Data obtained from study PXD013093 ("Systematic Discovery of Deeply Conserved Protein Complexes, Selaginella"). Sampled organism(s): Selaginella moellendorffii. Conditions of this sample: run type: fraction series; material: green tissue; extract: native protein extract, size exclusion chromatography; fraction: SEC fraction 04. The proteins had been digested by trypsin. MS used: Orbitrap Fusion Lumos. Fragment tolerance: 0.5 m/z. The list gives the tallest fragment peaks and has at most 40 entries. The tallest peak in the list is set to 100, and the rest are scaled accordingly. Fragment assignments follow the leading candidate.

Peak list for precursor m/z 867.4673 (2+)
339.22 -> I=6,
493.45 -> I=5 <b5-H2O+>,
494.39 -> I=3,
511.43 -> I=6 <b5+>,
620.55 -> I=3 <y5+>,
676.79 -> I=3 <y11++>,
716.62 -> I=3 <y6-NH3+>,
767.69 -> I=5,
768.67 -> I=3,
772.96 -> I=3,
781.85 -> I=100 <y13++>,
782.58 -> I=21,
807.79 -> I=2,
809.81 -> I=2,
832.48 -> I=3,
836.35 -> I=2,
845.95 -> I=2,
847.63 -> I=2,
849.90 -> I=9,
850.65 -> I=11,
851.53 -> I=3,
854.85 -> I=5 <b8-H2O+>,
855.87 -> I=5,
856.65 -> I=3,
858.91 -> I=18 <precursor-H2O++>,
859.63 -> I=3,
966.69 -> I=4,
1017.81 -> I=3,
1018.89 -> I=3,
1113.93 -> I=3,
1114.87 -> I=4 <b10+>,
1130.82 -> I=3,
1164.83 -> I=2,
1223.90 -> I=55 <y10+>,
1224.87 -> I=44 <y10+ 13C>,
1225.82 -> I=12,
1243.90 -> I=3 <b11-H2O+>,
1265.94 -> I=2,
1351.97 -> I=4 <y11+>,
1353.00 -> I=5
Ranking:
  ATPLQPYTEIFGLQR (0.90)
PTMs: none | Formula: C80H124N20O23 | Calculated mass: 1732.9148 Da | Bonds covered: 4 of 14 | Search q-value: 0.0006 | Residues the ladder does not order: A1-T2, P3-L4, P6-I10, F11-R15